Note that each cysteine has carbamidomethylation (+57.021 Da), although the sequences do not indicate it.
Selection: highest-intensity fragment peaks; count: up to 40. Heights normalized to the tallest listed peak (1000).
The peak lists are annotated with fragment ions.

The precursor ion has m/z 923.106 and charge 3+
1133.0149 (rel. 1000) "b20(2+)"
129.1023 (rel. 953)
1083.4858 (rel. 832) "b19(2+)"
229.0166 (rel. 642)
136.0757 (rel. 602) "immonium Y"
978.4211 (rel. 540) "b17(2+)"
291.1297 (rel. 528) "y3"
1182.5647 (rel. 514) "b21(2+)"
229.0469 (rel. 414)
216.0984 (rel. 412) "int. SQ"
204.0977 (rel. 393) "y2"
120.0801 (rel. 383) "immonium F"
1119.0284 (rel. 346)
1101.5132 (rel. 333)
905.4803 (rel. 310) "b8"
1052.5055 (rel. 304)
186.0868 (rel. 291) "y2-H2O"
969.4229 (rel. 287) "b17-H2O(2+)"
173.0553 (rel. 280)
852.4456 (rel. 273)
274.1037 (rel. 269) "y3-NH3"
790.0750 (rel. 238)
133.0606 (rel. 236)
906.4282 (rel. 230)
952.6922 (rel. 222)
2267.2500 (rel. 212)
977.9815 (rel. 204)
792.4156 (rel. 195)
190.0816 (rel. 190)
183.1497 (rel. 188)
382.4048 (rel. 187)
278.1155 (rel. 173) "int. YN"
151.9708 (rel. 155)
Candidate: KSAVEYNIFEGM(ox)ECHGSPLVVISQG
Confidence in the match: probable, 90%
Backbone bonds with an ion: 7 of 24 | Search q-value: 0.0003 | Protein match: Dihydropyrimidinase-related protein 1 (CRMP1, Q14194) | Protein positions: 426-450 | Protein's organism: Homo sapiens

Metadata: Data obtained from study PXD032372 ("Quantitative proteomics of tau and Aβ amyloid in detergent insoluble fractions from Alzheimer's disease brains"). The sample under study is from Homo sapiens. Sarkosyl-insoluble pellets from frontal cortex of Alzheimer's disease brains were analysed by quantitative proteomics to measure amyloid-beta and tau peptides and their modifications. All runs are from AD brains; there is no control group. Sample details: material: frontal cortex; clinical group: Alzheimer's disease. Digestion enzyme: Lys-N. Measured on Orbitrap Eclipse (HCD).